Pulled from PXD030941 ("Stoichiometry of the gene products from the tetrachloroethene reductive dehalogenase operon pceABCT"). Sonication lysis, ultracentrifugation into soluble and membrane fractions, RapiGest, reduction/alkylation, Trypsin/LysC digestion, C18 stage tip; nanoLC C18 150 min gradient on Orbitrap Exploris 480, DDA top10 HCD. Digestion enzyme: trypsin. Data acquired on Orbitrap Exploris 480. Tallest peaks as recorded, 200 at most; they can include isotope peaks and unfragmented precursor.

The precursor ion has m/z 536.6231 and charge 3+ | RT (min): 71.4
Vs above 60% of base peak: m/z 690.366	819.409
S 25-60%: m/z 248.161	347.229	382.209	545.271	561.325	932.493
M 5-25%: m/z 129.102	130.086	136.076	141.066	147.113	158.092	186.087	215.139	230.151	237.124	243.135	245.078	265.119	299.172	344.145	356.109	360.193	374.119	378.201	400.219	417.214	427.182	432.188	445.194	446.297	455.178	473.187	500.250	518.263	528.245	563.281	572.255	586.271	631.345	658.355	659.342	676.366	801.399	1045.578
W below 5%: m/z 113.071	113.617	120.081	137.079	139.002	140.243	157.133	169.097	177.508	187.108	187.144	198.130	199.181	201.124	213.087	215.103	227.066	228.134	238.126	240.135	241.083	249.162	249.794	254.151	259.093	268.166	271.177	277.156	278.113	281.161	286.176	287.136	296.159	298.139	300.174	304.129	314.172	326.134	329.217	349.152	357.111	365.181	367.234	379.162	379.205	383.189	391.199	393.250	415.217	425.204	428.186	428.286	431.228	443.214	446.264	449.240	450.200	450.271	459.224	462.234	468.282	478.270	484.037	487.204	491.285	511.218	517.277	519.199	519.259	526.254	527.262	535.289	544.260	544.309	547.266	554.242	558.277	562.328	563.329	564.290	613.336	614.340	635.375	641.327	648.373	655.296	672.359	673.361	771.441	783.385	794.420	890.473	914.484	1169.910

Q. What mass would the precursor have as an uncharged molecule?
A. 1606.847 Da, which is the difference m/z − 1.00728 multiplied by 3.

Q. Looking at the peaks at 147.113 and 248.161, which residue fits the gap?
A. The separation is 101.048, consistent with threonine (T) at residue mass 101.048.

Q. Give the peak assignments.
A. 147.113 y1 +K, 248.161 y2 +T, 347.229 y3 +V, 446.297 y4 +V, 561.325 y5 +D, 690.366 y6 +E, 819.409 y7 +E, 932.493 y8 +L, 1045.578 y9 +L, 186.087 b2 +NA, 299.172 b3 +L, 400.219 b4 +T, 563.281 b5 +Y, 676.366 b6 +L, 129.102 y1-18, 130.086 y1-17, 230.151 y2-18, 329.217 y3-18, 428.286 y4-18, 215.139 y4-17^2, 672.359 y6-18, 801.399 y7-18, 914.484 y8-18, 382.209 b4-18, 383.189 b4-17, 545.271 b5-18, 658.355 b6-18, 659.342 b6-17, 771.441 b7-18, 158.092 a2, 271.177 a3, 535.289 a5, 648.373 a6, 187.108 int DV-28, 201.124 int VT, 215.103 int DV, 227.066 int ED-18, 237.124 int TY-28, 241.083 int EE-18, 243.135 int LE, 245.078 int ED, 249.162 int YL-28, 259.093 int EE, 265.119 int TY, 268.166 int ALT-18, 277.156 int YL, 286.176 int ALT, 314.172 int DVV, 326.134 int EDV-18, 344.145 int EDV, 356.109 int EED-18, 360.193 int LTY-18, 374.119 int EED, 378.201 int LTY, 415.217 int DVVT, 443.214 int EDVV, 449.240 int ALTY, 473.187 int EEDV, 487.204 int LEED, 491.285 int LTYL, 136.076 Imm-Y, 137.079 Imm-Y+i, 238.126 int TY-28+i, 300.174 b3+i, 357.111 int EED-18+i, 379.205 int LTY+i, 562.328 y5+i, 673.361 y6-18+i

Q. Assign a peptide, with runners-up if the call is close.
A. NALTYLLEEDVVTK 0.99

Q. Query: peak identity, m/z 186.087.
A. You are looking at b2 at m/z 186.087, which corresponds to the first 2 residues (NA), charge 1+.